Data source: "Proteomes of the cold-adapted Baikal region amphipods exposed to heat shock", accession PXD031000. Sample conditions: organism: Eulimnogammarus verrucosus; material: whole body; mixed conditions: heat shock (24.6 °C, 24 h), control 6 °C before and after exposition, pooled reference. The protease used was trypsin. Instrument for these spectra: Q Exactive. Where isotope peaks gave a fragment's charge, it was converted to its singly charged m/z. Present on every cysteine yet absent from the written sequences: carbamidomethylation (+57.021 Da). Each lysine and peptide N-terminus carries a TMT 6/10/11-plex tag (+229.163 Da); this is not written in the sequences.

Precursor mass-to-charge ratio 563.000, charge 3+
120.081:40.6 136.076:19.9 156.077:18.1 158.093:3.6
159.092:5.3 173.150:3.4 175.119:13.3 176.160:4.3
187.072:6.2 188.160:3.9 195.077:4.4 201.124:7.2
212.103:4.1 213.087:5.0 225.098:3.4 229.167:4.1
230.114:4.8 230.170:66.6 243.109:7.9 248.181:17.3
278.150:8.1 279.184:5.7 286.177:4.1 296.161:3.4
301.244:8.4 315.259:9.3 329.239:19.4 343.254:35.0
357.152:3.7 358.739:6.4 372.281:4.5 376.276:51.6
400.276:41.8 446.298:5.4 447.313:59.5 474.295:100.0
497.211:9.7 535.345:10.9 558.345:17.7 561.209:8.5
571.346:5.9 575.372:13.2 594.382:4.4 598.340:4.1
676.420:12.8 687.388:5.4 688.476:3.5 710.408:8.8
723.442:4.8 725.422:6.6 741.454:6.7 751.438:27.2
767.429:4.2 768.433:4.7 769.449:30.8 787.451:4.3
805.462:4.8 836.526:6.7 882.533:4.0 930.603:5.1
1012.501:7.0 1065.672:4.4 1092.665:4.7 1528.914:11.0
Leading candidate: LMPPTIETQAK
Certainty: almost certain
Mods: only the fixed ones; Monoisotopic mass: 1685.9792 Da; Observed mass: 1685.978 Da; Order not shown by the fragments: P4-T5
Assigned peaks: y(1) (376.276), y(2) (447.313), y(3) (575.372), y(4) (676.420), y(5) (805.462), b(1) (343.254), b(2) (474.295), b(3) (571.346), b(5) (769.449), b(6) (882.533), y(3)-NH3 (558.345), y(5)-H2O (787.451), b(5)-H2O (751.438), a(1) (315.259), a(2) (446.298), a(5) (741.454), int TQ-H2O (212.103), int TQ (230.114), int PPT-H2O (278.150), int PPT (296.161), tag ion (230.170)